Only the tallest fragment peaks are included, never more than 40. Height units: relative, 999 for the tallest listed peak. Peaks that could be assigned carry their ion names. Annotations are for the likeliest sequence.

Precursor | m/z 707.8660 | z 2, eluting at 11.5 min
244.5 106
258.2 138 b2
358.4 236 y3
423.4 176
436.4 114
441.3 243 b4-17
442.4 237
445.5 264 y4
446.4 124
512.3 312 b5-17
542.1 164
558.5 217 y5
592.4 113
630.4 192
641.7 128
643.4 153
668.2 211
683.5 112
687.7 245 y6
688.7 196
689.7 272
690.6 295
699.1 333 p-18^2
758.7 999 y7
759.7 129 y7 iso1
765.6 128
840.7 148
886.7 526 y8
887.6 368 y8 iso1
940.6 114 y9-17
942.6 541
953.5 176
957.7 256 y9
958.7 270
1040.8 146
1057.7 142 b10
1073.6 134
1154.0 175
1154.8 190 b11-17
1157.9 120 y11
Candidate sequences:
  QESLAQAELSNPK - 99%
Modified residues: none; Chemical formula: C59H99N17O23; Theoretical neutral mass: 1413.7100 Da; Precursor error: +5.3 ppm; Intensity explained: 53%; Bonds covered: 8 of 12; Order not shown by the fragments: Q1-E2, S3-L4, N11-K13

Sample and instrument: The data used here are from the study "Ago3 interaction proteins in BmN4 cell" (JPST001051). Origin (species): Bombyx mori. Experimental condition: strain: BmN4; material: cell lysate; extract: anti-Ago3 immunoprecipitate. The peptides come from proteins digested with trypsin. MS/MS on LTQ Orbitrap Velos, fragmentation by CID. Fragments were measured at unit resolution, so match them within 0.5 m/z.